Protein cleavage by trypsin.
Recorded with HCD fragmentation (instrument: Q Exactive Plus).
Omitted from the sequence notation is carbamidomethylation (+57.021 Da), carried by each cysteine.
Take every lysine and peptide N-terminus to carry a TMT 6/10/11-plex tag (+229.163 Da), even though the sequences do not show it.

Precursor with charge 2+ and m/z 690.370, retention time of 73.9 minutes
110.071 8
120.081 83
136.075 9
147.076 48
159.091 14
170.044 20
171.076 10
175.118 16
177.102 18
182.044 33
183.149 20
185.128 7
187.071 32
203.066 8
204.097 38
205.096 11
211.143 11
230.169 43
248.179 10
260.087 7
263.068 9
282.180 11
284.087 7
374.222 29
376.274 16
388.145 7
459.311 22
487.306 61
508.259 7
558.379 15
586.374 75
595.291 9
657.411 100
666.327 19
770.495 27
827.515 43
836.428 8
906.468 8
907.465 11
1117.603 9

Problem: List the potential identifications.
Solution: GSLVALGFSDGQ (prob. 99%)

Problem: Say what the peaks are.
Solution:
147.076: y1
204.097: y2
374.222: b2
487.306: b3
586.374: b4
657.411: b5
770.495: b6
827.515: b7
187.071: y2-17
388.145: y4-18
459.311: a3
558.379: a4
177.102: GF-28 internal
185.128: AL internal
203.066: SD internal
205.096: GF internal
260.087: SDG internal
120.081: immonium F
230.169: tag ion

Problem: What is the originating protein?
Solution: Phosphatidylinositol 3-kinase regulatory subunit alpha (Pik3r1, P26450), residues 35 to 46.

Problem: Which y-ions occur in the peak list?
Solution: y1 and y2.